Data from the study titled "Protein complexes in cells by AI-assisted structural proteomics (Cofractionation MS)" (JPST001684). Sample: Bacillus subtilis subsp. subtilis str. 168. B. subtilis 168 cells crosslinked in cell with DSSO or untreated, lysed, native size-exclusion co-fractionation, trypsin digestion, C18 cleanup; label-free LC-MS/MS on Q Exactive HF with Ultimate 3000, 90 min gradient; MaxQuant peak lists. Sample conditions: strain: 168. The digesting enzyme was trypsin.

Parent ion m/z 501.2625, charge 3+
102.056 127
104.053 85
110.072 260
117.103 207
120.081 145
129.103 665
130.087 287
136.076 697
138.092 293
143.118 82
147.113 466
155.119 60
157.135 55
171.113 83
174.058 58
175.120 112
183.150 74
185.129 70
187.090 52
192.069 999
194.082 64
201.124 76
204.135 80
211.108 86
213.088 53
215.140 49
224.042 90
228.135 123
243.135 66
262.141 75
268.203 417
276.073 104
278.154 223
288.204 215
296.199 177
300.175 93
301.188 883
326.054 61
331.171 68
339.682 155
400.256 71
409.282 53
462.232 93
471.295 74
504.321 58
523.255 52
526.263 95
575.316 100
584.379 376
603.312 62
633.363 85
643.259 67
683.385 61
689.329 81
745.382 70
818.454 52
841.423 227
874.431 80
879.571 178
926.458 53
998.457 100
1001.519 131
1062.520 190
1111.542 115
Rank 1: KREEYYELIMK
Assignment confidence: very high
Monoisotopic mass: 1500.7647 Da
Precursor mass error: +0.7 ppm
Measured neutral mass: 1500.766 Da
Fragment ions:
102.056 127 imm(E)
104.053 85 imm(M)
110.072 260 none
117.103 207 none
120.081 145 none
129.103 665 y1-18
130.087 287 y1-17
136.076 697 imm(Y)
138.092 293 none
143.118 82 none
147.113 466 y1
155.119 60 none
157.135 55 none
171.113 83 none
174.058 58 none
175.120 112 none
183.150 74 none
185.129 70 none
187.090 52 none
192.069 999 none
194.082 64 none
201.124 76 none
204.135 80 none
211.108 86 none
213.088 53 none
215.140 49 none
224.042 90 none
228.135 123 none
243.135 66 none
262.141 75 none
268.203 417 none
276.073 104 none
278.154 223 y2
288.204 215 none
296.199 177 none
300.175 93 none
301.188 883 none
326.054 61 none
331.171 68 none
339.682 155 none
400.256 71 none
409.282 53 none
462.232 93 none
471.295 74 none
504.321 58 y4
523.255 52 none
526.263 95 b4-17
575.316 100 none
584.379 376 none
603.312 62 none
633.363 85 y5
643.259 67 none
683.385 61 none
689.329 81 b5-17
745.382 70 none
818.454 52 none
841.423 227 none
874.431 80 none
879.571 178 none
926.458 53 none
998.457 100 b7
1001.519 131 none
1062.520 190 none
1111.542 115 b8